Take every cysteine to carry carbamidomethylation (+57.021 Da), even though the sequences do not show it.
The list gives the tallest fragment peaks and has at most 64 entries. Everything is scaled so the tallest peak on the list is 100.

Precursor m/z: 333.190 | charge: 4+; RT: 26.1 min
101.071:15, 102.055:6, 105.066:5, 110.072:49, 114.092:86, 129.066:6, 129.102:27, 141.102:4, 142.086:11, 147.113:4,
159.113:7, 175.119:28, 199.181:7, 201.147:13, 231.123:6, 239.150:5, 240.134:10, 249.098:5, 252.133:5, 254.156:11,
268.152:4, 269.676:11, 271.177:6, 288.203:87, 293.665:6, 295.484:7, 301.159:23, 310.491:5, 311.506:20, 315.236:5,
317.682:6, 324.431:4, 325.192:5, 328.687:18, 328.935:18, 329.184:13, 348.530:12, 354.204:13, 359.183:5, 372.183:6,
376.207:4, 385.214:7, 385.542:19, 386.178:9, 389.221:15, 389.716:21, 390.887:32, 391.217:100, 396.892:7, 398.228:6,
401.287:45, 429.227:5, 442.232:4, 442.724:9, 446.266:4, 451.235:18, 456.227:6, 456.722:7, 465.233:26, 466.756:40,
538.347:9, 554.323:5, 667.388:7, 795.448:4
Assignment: [+27.9949]-IQKHQEHILR
Confidence in the match: 75%
Runners-up: IQK[+27.9949]HQEHILR - 10%
The site of the modification is ambiguous.
Protein: Transcription intermediary factor 1-beta (TRIM28, Q13263); Residues: 338-347; Taxon: Homo sapiens; Measured neutral mass: 1328.731 Da
Peak annotations for the first candidate: 175.119: y1, 288.203: y2, 401.287: y3, 201.147: y3^2, 538.347: y4, 269.676: y4^2, 667.388: y5, 795.448: y6, 398.228: y6^2, 466.756: y7^2, 311.506: y7^3, 354.204: y8^3, 396.892: y9^3, 142.086: b1, 268.152: b4^2, 465.233: b7^2, 310.491: b7^3, 271.177: y2-NH3, 325.192: y5-H2O^2, 389.221: y6-H2O^2, 389.716: y6-NH3^2, 252.133: b2-H2O, 456.227: b7-H2O^2, 456.722: b7-NH3^2, 114.092: a1, 328.687: precursor-H2O^4, 328.935: precursor-NH3^4, 101.071: imm(Q), 102.055: imm(E), 110.072: imm(H), 329.184: precursor-NH3^4 isotope

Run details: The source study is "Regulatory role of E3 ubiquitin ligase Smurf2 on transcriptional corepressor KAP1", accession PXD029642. Sampled organism(s): Homo sapiens. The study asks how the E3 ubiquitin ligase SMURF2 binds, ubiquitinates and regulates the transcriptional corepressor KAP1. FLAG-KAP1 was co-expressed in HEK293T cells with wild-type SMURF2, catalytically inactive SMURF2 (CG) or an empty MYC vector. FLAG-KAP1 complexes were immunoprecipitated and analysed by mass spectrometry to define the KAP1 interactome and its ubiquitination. The sample: strain: HEK293T; material: cells; genotype: FLAG-KAP1 overexpression. The peptides come from proteins digested with trypsin. Fragmentation by HCD; spectra measured on Q Exactive.